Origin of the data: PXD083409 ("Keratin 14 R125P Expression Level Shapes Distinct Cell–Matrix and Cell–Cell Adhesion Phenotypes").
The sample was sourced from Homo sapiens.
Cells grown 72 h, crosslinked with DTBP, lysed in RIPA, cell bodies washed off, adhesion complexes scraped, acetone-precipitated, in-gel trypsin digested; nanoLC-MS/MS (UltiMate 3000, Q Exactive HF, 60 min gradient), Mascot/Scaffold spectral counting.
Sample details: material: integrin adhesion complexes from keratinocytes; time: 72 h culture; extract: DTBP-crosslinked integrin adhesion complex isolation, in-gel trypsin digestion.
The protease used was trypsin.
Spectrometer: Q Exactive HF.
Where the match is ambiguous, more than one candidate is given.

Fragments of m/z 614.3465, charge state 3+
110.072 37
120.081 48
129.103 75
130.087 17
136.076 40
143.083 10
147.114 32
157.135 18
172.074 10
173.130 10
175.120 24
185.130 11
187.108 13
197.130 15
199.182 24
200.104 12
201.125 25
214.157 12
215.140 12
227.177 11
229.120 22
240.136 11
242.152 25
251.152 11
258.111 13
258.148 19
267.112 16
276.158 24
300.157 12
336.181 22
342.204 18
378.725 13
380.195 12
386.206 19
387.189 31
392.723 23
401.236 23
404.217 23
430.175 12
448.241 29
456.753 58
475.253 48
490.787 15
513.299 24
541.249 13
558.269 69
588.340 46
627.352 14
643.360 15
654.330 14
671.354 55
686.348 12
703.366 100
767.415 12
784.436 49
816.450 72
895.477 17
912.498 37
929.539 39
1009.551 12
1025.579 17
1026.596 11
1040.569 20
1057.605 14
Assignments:
147.114  y1
276.158  y2
404.217  y3
475.253  y4
588.340  y5
703.366  y6
816.450  y7
929.539  y8
1057.605  y9
558.269  b4
671.354  b5
336.181  b5 2+
784.436  b6
392.723  b6 2+
912.498  b7
456.753  b7 2+
1025.579  b8
513.299  b8 2+
627.352  b10 2+
129.103  y1-H2O
130.087  y1-NH3
258.148  y2-H2O
386.206  y3-H2O
387.189  y3-NH3
686.348  y6-NH3
1040.569  y9-NH3
541.249  b4-NH3
654.330  b5-NH3
767.415  b6-NH3
895.477  b7-NH3
448.241  b7-NH3 2+
643.360  a5
157.135  internal LA-CO
185.130  internal LA
199.182  internal LL-CO
200.104  internal AQ
201.125  internal LD-CO
214.157  internal LQ-CO
227.177  internal LL
229.120  internal LD
242.152  internal LQ
251.152  internal HL
258.111  internal QE
267.112  internal EH
300.157  internal DLA
342.204  internal LLD
380.195  internal EHL
430.175  internal YEH
110.072  imm(H)
136.076  imm(Y)
Shortlist:
#1 KYEHLLQLLDLAQEK [99%]
Molecular formula: C84H137N21O25
Calculated monoisotopic mass: 1840.0094 Da
Mass error: +4.5 ppm
Backbone bonds with an ion: 11 of 14
Protein match: Periplakin (PPL, O60437)
Residues: 596-610
Neutral mass: 1840.018 Da